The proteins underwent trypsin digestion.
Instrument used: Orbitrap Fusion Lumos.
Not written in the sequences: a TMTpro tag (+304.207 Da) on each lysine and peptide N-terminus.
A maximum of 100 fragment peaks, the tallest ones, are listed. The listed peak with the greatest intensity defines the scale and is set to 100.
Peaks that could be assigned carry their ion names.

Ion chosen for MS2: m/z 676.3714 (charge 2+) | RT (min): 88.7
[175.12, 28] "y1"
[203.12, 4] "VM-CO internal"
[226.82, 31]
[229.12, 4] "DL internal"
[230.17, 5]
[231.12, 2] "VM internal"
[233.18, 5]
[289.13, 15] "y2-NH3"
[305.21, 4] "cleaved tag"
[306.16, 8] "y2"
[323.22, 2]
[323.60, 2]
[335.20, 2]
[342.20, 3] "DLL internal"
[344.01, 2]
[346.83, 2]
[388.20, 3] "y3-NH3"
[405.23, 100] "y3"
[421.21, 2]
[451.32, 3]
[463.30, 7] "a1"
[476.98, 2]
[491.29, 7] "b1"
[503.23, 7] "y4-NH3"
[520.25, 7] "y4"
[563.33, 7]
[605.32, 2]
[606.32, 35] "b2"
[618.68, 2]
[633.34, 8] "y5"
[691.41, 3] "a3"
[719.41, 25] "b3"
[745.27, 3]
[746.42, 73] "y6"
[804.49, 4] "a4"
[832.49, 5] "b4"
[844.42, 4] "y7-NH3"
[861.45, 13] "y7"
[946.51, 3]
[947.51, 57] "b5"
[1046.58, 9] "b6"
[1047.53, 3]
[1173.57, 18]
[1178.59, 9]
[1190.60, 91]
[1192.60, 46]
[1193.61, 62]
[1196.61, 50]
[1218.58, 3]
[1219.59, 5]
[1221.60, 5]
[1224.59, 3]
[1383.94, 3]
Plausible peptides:
#1 WDLLDVMR [near certain]
Chemical formula: C55[13C]7H99N13[15N]2O16S
Theoretical neutral mass: 1350.7290 Da
Error: -0.6 ppm
Backbone bonds with an ion: 7 of 7
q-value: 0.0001
Residues whose order the peaks leave open: none